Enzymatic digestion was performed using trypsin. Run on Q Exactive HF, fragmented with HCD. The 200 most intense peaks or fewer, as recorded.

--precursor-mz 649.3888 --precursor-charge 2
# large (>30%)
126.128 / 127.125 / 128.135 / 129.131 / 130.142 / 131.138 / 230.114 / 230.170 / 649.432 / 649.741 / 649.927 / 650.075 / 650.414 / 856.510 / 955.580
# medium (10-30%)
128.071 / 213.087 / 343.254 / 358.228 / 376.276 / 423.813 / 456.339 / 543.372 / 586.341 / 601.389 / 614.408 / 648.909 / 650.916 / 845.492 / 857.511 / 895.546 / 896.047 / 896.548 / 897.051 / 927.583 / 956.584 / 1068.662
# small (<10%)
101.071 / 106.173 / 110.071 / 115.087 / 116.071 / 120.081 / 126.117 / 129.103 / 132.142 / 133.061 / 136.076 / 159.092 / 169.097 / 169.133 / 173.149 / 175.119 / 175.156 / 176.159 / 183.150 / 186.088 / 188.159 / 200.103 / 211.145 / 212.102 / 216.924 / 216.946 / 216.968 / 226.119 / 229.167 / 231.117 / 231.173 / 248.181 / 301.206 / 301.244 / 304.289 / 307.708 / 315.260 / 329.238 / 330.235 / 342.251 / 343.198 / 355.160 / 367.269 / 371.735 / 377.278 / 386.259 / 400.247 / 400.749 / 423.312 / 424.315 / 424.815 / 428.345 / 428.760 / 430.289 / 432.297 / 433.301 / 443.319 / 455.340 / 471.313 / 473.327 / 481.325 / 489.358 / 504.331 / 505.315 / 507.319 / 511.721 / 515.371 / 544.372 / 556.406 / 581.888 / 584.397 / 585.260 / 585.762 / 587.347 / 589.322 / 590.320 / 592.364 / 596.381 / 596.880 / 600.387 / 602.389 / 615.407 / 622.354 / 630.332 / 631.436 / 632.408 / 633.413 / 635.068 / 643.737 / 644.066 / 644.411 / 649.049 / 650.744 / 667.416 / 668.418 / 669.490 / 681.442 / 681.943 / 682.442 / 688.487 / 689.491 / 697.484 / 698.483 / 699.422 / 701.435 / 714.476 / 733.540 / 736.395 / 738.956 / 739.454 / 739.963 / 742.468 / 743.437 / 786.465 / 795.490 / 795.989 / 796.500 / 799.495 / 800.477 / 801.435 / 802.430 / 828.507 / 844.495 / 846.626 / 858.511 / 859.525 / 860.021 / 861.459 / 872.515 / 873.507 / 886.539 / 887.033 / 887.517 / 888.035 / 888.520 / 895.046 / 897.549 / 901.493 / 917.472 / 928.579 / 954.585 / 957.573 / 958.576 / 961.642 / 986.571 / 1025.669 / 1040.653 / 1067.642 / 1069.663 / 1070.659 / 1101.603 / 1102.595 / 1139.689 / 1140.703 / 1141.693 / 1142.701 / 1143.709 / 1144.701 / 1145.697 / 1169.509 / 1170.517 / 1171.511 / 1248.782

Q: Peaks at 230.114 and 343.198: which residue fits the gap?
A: The separation is 113.084, consistent with leucine or isoleucine (L/I) at residue mass 113.084.

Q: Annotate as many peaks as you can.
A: immonium Q 101.071; tag reporter 126.117; tag reporter 126.128; tag reporter 127.125; tag reporter 128.135; tag reporter 129.131; tag reporter 130.142; tag reporter 131.138; tag reporter iso1 132.142; y1 133.061; y2-H2O 212.102; y2-NH3 213.087; y2 230.114; tag ion 230.170; y2 iso1 231.117; tag ion iso1 231.173; a1 301.244; b1 329.238; y3 343.198; b2 430.289; a3 515.371; b3 543.372; b3 iso1 544.372; b4 614.408; b4 iso1 615.407; a5 714.476; b5 742.468; b6 799.495; b7 856.510; b7 iso1 857.511; b7 iso2 858.511; a8 927.583; a8 iso1 928.579; b8 955.580; b8 iso1 956.584; b9 1068.662; b9 iso1 1069.663; b9 iso2 1070.659

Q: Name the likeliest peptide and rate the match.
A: (tmt)-VTIAQGGVLPN (prob. 0.99)